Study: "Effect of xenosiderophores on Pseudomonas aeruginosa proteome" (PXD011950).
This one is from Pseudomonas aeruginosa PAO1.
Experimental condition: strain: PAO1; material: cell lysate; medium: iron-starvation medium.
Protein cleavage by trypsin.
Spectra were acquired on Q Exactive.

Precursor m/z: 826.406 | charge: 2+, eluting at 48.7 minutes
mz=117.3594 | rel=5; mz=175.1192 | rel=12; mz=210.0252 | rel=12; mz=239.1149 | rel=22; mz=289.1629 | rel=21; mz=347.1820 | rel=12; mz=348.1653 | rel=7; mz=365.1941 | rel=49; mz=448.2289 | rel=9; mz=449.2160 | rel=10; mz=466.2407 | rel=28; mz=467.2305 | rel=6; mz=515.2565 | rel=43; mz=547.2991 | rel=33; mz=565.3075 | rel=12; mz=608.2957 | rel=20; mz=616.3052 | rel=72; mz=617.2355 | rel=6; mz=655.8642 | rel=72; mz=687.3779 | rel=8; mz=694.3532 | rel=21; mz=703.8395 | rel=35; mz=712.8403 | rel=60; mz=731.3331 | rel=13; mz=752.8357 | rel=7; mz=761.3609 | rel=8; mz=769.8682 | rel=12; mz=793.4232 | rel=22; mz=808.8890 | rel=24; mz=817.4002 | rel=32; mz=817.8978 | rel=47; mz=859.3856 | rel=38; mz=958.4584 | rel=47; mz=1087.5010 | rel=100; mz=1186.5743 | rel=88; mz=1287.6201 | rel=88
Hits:
  INHTVEVQDTPENR (very strong)
Modifications: none | Bonds covered: 12 of 13 | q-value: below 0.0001 | Protein match: Large ribosomal subunit protein uL30 (rpmD, Q9HWF3) | Taxon: Pseudomonas aeruginosa | Observed mass: 1650.797 Da
Fragment matches:
y1	175.1192
int(HT)	239.1149
y2	289.1629
b3-18	347.1820
b3-17	348.1653
b3	365.1941
b4-18	448.2289
b4-17	449.2160
b4	466.2407
y4	515.2565
b5-18	547.2991
b5	565.3075
y5	616.3052
b6	694.3532
y12-18^2	703.8395
y12^2	712.8403
y6	731.3331
y13-17^2	761.3609
y13^2	769.8682
b7	793.4232
p-18^2	817.4002
p-17^2	817.8978
y7	859.3856
y8	958.4584
y9	1087.5010
y10	1186.5743
y11	1287.6201